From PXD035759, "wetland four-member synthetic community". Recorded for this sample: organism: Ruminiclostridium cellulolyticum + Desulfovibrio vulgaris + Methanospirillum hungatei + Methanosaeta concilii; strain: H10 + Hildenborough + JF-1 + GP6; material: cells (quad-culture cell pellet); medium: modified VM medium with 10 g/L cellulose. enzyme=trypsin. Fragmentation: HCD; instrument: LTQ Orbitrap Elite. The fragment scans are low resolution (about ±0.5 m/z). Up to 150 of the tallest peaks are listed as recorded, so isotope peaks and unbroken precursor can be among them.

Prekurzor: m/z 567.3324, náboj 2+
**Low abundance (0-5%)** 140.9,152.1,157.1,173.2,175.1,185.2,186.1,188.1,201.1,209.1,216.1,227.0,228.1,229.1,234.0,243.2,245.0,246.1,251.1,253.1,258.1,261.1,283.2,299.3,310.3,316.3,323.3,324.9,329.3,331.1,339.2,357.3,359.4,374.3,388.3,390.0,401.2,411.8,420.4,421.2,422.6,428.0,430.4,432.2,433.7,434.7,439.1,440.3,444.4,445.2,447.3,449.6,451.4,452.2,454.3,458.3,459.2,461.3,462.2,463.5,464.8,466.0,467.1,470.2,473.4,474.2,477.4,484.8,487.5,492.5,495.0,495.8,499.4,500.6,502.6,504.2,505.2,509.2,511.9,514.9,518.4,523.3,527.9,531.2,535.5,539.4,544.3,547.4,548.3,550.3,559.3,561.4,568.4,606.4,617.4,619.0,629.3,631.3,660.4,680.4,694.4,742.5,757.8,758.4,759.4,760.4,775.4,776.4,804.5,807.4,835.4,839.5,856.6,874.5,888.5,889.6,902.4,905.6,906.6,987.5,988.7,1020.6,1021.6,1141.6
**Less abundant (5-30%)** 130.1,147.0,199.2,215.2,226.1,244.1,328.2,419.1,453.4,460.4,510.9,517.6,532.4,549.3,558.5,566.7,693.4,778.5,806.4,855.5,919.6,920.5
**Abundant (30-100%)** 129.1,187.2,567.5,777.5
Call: IDKPYSAIVK (99%)
Mods: none
Molecular formula: C53H88N12O15
Precursor error: +0.9 ppm
Explained intensity: 25%
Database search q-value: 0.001
Source protein: Peptidase S1 and S6 chymotrypsin/Hap (Ccel_1890, B8I395)
Residues: 282-291
Precursor neutral mass: 1132.650 Da
Peak assignments: 147.0 = y_1, 359.4 = y_3, 430.4 = y_4, 517.6 = y_5, 680.4 = y_6, 777.5 = y_7, 905.6 = y_8, 453.4 = y_8^2+, 510.9 = y_9^2+, 357.3 = b_3, 617.4 = b_5, 775.4 = b_7, 987.5 = b_9, 129.1 = y_1-H2O, 558.5 = parent-H2O^2+, 778.5 = y_7 isotope